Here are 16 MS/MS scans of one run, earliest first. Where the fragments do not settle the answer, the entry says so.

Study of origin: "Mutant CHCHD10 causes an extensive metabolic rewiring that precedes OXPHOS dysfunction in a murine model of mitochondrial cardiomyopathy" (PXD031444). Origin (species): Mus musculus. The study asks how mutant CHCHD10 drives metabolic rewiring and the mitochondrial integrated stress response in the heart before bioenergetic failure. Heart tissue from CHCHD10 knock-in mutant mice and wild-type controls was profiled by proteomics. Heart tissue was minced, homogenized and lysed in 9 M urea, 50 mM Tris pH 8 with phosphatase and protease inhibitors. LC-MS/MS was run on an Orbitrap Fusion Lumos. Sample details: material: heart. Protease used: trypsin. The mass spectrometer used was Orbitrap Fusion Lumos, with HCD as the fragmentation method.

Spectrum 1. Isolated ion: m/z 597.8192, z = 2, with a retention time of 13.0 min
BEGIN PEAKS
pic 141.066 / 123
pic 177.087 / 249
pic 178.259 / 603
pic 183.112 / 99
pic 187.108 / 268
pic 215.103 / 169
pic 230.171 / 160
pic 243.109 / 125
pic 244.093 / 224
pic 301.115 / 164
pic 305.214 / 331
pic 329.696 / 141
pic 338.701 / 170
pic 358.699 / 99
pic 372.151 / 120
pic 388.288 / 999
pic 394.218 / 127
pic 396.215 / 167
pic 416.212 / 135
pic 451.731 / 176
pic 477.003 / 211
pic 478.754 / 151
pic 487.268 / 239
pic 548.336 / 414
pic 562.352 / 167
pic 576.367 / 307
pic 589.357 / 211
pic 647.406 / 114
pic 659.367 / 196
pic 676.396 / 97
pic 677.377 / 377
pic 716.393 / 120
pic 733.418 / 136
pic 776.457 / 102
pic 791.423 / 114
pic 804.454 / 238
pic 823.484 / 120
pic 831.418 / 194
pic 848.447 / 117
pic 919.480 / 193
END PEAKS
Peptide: AGNEK(+304.21)DVSA (99%)
Source protein: Hsp90 co-chaperone Cdc37 (Cdc37, Q61081); Organism: Mus musculus
Peaks accounted for: 177.087 y2 | 243.109 b3 | 305.214 whole tag | 372.151 b4 | 394.218 b5-NH3^2 | 451.731 b6-NH3^2 | 776.457 a5 | 804.454 b5 | 823.484 y5 | 919.480 b6

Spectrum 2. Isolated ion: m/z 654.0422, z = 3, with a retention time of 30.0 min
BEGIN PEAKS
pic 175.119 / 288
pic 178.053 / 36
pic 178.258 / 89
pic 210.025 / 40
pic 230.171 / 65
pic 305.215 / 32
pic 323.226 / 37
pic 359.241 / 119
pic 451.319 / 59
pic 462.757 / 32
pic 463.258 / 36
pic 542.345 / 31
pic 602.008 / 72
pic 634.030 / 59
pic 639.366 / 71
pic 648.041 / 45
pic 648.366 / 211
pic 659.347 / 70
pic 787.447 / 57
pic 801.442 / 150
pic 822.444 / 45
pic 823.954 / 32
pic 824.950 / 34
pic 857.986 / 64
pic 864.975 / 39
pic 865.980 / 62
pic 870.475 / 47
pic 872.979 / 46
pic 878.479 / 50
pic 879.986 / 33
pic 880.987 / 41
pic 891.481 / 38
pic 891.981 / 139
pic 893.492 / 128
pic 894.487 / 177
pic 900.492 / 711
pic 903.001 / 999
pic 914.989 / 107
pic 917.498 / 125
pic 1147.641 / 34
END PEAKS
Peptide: (+304.21)-AK(+304.21)LQTENGELAR plus a sodium ion in place of a proton (+21.982 Da), site not determined (40%)
Peaks accounted for: 175.119 y1 | 305.215 whole tag | 359.241 y3 | 648.041 precursor-H2O^3 | 648.366 precursor-NH3^3 | 659.347 y6 | 801.442 b9^2 | 857.986 b10^2

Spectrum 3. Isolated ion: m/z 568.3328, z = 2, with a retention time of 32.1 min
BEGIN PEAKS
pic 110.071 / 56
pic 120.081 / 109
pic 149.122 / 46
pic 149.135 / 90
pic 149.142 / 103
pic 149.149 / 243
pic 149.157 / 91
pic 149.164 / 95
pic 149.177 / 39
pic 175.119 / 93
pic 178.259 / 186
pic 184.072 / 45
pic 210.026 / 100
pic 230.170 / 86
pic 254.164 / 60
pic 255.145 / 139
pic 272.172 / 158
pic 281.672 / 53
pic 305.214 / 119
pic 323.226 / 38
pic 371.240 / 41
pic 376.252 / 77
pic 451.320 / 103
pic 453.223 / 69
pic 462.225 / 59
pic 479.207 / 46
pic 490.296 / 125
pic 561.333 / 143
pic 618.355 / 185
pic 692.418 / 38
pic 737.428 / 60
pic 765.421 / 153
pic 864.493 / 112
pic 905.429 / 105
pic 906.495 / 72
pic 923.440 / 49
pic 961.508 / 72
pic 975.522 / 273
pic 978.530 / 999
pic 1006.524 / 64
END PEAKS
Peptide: (+304.21)-ANQFVPR (99%)
Specificity: one end was not made by the enzyme
Peaks accounted for: 120.081 imm. F | 175.119 y1 | 255.145 y2-NH3 | 272.172 y2 | 305.214 whole tag | 371.240 y3 | 376.252 b1 | 490.296 b2 | 618.355 b3 | 737.428 a4 | 765.421 b4 | 864.493 b5

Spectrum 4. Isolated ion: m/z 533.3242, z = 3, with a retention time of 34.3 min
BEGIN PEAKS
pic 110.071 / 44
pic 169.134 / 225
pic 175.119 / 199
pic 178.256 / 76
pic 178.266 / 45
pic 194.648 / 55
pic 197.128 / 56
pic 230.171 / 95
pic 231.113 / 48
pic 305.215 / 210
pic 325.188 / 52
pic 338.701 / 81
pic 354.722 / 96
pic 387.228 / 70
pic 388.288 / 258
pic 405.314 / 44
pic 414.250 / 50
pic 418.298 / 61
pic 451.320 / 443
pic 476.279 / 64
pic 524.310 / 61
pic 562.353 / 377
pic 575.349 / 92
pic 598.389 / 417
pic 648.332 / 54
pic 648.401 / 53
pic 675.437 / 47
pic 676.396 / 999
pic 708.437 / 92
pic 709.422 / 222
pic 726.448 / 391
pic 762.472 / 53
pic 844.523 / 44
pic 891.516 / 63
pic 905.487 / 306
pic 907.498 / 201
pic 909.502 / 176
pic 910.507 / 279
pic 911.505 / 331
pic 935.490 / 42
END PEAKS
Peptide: K(+304.21)ENPVQFK(+304.21) (90%)
Source protein: Ezrin (Ezr, P26040); Organism: Mus musculus
Peaks accounted for: 169.134 int. PV-CO | 197.128 int. PV | 305.215 whole tag | 325.188 int. PVQ | 338.701 b3^2 | 387.228 b4^2 | 405.314 a1 | 451.320 y1 | 562.353 b2 | 598.389 y2 | 648.401 a3 | 676.396 b3 | 708.437 y3-H2O | 709.422 y3-NH3 | 726.448 y3

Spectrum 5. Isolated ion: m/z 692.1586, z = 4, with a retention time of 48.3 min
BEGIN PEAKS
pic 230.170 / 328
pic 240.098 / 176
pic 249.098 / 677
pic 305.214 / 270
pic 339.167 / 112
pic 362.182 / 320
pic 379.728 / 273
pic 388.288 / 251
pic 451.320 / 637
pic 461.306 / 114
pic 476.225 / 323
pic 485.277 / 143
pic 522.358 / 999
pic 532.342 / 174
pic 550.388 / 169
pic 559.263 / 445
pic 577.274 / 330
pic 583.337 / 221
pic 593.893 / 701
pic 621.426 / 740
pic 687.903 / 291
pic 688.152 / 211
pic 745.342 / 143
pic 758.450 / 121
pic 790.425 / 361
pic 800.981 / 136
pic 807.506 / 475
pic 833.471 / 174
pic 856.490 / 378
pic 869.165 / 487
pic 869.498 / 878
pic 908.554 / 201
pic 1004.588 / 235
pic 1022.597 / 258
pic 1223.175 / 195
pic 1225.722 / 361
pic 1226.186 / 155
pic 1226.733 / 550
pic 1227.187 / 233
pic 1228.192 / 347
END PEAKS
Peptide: not identified

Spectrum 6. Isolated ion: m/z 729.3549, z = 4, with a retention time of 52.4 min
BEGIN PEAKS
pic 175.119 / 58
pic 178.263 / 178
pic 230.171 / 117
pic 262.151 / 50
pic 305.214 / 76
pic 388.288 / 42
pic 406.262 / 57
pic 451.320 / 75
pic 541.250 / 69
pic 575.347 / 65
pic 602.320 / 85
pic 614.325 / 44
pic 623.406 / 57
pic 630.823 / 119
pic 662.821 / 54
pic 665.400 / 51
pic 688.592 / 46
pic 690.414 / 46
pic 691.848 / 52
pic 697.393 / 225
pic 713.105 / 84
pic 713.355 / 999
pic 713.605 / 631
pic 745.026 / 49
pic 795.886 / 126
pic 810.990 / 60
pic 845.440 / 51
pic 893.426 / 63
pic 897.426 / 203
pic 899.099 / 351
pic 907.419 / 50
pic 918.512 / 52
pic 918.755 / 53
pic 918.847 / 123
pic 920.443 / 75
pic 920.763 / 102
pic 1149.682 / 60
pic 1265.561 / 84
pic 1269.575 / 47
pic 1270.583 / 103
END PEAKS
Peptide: (+304.21)-EM(+15.99)TERLEDEEEMNAELTAK(+304.21) + a sodium ion in place of a proton (+21.982 Da) (site open) (30%)
Peaks accounted for: 305.214 whole tag | 406.262 a1 | 451.320 y1 | 602.320 y8^2 | 623.406 y3 | 662.821 b8^2 | 713.355 precursor-CH4SO^4 | 713.605 precursor-CH4SO^4 13C | 745.026 y16^3 | 795.886 y11^2

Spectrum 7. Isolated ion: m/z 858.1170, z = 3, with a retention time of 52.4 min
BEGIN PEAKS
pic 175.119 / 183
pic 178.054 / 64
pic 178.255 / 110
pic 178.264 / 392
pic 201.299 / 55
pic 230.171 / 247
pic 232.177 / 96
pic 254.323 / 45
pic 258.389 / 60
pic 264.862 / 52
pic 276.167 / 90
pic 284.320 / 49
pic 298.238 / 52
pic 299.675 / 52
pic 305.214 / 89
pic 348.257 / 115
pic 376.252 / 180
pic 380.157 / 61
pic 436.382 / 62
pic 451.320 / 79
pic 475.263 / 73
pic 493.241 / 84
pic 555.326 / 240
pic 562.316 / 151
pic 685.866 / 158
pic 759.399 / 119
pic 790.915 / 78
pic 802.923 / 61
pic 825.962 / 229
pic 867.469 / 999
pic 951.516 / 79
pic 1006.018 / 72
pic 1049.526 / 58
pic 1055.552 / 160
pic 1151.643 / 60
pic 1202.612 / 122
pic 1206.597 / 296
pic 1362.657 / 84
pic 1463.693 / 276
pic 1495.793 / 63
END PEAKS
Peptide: (+304.21)-AADK(+304.21)DTC(+57.02)FSTE(-18.01)GPNLVTR (55%); (+304.21)-AADK(+304.21)DTC(+57.02)FST(-18.01)EGPNLVTR (20%)
Positional isomers that this scan does not fully resolve.
Peaks accounted for (best match): 175.119 y1 | 276.167 y2 | 305.214 whole tag | 348.257 a1 | 376.252 b1 | 380.157 int. E(-18.01)GPN | 555.326 b5^2 | 562.316 b3 | 685.866 b7^2 | 759.399 b8^2 | 802.923 b9^2 | 867.469 y8 | 1006.018 y15^2 | 1055.552 y10 | 1202.612 y11 | 1362.657 y12 | 1463.693 y13

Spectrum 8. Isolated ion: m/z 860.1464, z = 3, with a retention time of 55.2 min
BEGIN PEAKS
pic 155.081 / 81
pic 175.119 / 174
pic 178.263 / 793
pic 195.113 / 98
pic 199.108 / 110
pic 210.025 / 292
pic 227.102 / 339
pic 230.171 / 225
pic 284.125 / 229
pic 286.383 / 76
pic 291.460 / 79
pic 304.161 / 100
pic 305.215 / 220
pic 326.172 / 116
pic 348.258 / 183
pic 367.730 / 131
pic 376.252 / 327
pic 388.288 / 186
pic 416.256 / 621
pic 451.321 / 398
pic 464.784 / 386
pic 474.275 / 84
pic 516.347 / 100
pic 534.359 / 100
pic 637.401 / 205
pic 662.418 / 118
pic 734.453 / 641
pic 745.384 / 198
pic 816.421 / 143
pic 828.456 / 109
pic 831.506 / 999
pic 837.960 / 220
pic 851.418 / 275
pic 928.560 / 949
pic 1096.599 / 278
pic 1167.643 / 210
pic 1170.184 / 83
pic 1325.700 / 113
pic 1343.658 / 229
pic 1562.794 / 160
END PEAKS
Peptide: K(+304.21)TQTTTMATGPEVPPPWK(+304.21) (85%); (+304.21)-KTQTTTMATGPEVPPPWK(+304.21) (15%)
Positional isomers that this scan does not fully resolve.
Source protein: Titin (Ttn, A2ASS6); Organism: Mus musculus
Peaks accounted for (best match): 155.081 int. GP | 195.113 int. PP | 199.108 int. PE-CO | 227.102 int. PE | 284.125 int. GPE | 305.215 whole tag | 326.172 int. PEV | 367.730 y3^2 | 416.256 y4^2 | 451.321 y1 | 464.784 y5^2 | 474.275 b6-H2O^2 | 516.347 b2-H2O | 534.359 b2 | 637.401 y2 | 662.418 b3 | 734.453 y3 | 831.506 y4 | 928.560 y5 | 1096.599 b7 | 1167.643 b8 | 1325.700 b10

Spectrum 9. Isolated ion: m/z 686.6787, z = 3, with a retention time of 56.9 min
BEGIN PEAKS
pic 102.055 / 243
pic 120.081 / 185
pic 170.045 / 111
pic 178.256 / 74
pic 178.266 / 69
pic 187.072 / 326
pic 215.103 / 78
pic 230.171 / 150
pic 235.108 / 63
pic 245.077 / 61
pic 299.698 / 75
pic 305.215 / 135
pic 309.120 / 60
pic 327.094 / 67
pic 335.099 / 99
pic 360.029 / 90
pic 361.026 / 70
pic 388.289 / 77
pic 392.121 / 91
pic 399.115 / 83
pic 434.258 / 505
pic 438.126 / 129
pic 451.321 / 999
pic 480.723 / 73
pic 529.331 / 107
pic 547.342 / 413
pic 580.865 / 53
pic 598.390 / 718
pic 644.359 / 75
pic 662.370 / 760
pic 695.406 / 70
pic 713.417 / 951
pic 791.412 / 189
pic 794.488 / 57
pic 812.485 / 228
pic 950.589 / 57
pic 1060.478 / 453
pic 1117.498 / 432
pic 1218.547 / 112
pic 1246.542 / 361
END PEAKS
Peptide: (+304.21)-ELDEN(-17.03)GDGEVDFK(+304.21) (70%)
Peaks accounted for: 102.055 imm. E | 120.081 imm. F | 187.072 int. GE | 215.103 int. VD | 245.077 int. DE | 299.698 y2^2 | 305.215 whole tag | 327.094 int. N(-17.03)GDG | 399.115 int. DEN(-17.03)G | 434.258 b1 | 451.321 y1 | 529.331 b2-H2O | 547.342 b2 | 598.390 y2 | 644.359 b3-H2O | 662.370 b3 | 695.406 y3-H2O | 713.417 y3 | 791.412 b4 | 812.485 y4 | 1060.478 b7 | 1117.498 b8 | 1218.547 a9 | 1246.542 b9

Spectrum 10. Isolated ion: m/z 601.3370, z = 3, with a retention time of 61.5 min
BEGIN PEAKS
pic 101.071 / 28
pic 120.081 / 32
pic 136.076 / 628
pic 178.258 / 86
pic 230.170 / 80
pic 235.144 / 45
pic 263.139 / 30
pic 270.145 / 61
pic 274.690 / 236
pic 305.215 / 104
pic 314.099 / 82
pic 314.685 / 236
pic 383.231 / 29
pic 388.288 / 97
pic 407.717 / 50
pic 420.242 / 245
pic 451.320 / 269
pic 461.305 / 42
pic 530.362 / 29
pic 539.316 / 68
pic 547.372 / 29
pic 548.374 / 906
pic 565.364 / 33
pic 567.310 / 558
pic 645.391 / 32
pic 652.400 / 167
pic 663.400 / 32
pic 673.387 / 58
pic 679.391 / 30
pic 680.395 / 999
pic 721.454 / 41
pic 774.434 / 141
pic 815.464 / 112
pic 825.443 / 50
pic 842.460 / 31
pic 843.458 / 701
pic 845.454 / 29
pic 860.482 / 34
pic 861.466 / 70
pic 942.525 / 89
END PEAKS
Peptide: (+304.21)-DFIYVS(-18.01)QDPK(+304.21) (90%)
Source protein: Trifunctional enzyme subunit beta, mitochondrial (Hadhb, Q99JY0); Organism: Mus musculus
Peaks accounted for: 101.071 imm. Q | 120.081 imm. F | 136.076 imm. Y | 235.144 int. YV-CO | 263.139 int. YV | 274.690 y2^2 | 305.215 whole tag | 420.242 b1 | 451.320 y1 | 530.362 y2-H2O | 539.316 a2 | 548.374 y2 | 567.310 b2 | 645.391 y3-H2O | 652.400 a3 | 663.400 y3 | 680.395 b3 | 774.434 y4-NH3 | 815.464 a4 | 825.443 b4-H2O | 843.458 b4 | 860.482 y5 | 942.525 b5

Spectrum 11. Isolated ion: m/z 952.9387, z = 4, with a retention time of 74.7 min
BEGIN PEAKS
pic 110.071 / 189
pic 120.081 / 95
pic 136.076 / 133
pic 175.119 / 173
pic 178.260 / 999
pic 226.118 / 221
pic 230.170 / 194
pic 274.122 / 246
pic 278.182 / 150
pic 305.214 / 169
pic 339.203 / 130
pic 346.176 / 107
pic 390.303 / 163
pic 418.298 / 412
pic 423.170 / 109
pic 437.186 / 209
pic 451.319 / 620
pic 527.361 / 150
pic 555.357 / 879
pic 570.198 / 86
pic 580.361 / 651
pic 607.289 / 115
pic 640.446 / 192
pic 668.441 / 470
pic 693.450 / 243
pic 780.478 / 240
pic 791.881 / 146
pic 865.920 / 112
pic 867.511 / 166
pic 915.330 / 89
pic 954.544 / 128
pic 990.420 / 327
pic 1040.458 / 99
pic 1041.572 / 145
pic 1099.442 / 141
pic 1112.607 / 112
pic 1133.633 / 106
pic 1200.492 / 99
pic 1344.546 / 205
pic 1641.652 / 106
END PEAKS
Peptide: (+304.21)-IHIPQC(+57.02)DDQGNFVPLQC(+57.02)HGSTGFC(+57.02)WC(+57.02)VDR isolated at M+1 (90%)
Peaks accounted for: 110.071 imm. H | 120.081 imm. F | 175.119 y1 | 226.118 int. PQ | 278.182 b2^2 | 305.214 whole tag | 339.203 int. IPQ | 390.303 a1 | 418.298 b1 | 527.361 a2 | 555.357 b2 | 640.446 a3 | 668.441 b3 | 791.881 b11^2 | 990.420 y16^2 | 1099.442 y8 | 1200.492 y9 | 1344.546 y11

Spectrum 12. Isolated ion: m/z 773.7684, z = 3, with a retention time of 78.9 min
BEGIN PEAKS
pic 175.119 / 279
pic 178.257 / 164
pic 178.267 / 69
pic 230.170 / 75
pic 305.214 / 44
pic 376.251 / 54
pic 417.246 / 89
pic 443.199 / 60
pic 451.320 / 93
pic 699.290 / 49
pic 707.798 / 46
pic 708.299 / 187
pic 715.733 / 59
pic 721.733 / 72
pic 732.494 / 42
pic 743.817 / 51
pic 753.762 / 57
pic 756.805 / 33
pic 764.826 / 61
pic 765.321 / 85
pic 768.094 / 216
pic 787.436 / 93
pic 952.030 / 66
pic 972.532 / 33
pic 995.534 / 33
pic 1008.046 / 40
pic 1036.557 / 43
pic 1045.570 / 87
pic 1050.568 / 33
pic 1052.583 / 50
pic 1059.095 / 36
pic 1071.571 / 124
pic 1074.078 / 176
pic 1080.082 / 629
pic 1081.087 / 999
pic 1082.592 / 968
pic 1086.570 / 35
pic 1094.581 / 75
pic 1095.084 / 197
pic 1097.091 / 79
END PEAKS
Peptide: unidentified

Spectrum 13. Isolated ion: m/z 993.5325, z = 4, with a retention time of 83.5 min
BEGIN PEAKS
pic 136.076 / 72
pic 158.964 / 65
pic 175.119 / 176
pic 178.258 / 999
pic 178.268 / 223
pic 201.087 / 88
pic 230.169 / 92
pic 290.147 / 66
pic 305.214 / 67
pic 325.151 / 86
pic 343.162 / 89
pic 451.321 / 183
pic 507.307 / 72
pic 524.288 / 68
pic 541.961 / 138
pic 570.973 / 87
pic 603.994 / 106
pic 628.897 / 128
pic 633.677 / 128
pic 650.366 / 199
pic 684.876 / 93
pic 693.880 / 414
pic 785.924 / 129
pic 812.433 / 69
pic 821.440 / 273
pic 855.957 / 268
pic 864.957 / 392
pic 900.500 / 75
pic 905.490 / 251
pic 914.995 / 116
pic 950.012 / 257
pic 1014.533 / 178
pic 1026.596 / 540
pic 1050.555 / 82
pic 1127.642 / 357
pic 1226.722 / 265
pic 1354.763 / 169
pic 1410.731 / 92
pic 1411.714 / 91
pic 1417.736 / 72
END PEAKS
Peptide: (+304.21)-MK(+304.21)GSASESPSASVAEATTTDVQVTPTALLQLDR isolated at M+1 (90%)
Source protein: Ribosomal L1 domain-containing protein 1 (Rsl1d1, Q8BVY0); Organism: Mus musculus
Peaks accounted for: 175.119 y1 | 201.087 int. AE | 290.147 y2 | 305.214 whole tag | 343.162 int. DVQ | 650.366 b7^2 | 684.876 b8-H2O^2 | 693.880 b8^2 | 785.924 b10^2 | 812.433 b11-H2O^2 | 821.440 b11^2 | 855.957 b12-H2O^2 | 864.957 b12^2 | 905.490 b13-H2O^2 | 950.012 b14^2 | 1014.533 b15^2 | 1026.596 y9 | 1127.642 y10 | 1226.722 y11 | 1354.763 y12

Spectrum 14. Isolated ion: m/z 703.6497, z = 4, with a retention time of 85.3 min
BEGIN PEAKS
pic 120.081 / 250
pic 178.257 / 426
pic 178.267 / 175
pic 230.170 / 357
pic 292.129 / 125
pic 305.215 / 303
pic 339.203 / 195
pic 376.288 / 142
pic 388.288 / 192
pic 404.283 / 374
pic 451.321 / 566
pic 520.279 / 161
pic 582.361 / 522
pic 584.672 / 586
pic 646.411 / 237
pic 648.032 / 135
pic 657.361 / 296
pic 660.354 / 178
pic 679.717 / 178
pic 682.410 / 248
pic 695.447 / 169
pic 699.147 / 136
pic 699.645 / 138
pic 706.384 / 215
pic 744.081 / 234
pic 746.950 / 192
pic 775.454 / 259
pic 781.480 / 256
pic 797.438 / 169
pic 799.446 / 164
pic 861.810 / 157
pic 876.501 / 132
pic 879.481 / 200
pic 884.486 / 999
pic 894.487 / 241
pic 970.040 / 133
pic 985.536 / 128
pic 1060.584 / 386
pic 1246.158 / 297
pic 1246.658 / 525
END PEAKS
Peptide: (+304.21)-VLEEVADK(+304.21)PQTEFLMK(+304.21), carrying a sodium ion in place of a proton (+21.982 Da) at an undetermined site (90%)
Source protein: Tripartite motif-containing protein 72 (Trim72, Q1XH17); Organism: Mus musculus
Peaks accounted for: 120.081 imm. F | 305.215 whole tag | 376.288 a1 | 404.283 b1 | 451.321 y1 | 582.361 y2 | 584.672 y9^3 | 646.411 b3 | 660.354 y8^2 | 679.717 y12^3 | 695.447 y3 | 699.147 precursor-H2O^4 | 746.950 b8^2 | 775.454 b4 | 876.501 y9^2 | 985.536 b12^2 | 1060.584 b7

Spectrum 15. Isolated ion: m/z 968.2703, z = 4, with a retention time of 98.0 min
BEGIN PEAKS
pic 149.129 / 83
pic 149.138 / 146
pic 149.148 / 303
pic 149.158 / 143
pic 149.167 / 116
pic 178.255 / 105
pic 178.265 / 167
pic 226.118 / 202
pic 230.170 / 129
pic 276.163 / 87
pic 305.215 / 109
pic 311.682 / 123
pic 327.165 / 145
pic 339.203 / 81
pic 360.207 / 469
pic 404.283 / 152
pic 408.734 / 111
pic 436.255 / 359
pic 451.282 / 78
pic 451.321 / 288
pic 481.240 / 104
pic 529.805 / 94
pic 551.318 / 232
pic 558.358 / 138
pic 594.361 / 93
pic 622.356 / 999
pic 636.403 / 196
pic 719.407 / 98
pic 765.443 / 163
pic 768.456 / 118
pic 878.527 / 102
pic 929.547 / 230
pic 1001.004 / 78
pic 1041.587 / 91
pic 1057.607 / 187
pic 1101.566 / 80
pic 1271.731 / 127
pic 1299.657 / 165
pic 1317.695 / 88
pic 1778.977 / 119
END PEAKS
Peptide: (+304.21)-VM(+15.99)APPLQITPQTATVAFDNVHFEYIEGQK(+304.21) isolated at M+1 (99%)
Source protein: Iron-sulfur clusters transporter ABCB7, mitochondrial (Abcb7, Q61102); Organism: Mus musculus
Peaks accounted for: 226.118 int. PQ | 305.215 whole tag | 327.165 int. TPQ | 339.203 int. PLQ | 404.283 b1 | 436.255 int. PPLQ | 451.321 y1 | 551.318 b2 | 558.358 b3-CH4SO | 594.361 a3 | 622.356 b3 | 636.403 y3 | 719.407 b4 | 765.443 y4 | 878.527 y5 | 929.547 b6 | 1001.004 y14^2 | 1041.587 y6 | 1057.607 b7 | 1271.731 b9 | 1299.657 y20^2 | 1317.695 y8

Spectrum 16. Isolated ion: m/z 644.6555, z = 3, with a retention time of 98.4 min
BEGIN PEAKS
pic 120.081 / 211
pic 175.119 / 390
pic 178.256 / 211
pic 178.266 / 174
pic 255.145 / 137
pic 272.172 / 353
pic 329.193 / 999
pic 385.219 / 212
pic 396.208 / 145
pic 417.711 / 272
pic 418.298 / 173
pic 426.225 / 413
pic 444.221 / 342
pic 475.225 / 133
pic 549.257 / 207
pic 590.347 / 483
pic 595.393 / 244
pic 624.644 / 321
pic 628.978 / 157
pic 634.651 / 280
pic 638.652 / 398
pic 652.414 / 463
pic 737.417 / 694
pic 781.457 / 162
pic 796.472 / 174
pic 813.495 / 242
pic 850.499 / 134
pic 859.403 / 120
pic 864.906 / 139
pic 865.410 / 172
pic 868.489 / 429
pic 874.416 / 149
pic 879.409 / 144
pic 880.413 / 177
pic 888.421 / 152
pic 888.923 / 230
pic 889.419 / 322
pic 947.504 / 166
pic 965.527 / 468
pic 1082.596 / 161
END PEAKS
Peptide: (+304.21)-SLNSEMDNILANLR and a calcium ion in place of two protons (+37.947 Da), position not fixed by the fragments (40%)
Peaks accounted for: 175.119 y1 | 385.219 y3-NH3 | 475.225 y8-NH3^2 | 549.257 y9^2 | 638.652 precursor-H2O^3 | 796.472 y7-NH3 | 813.495 y7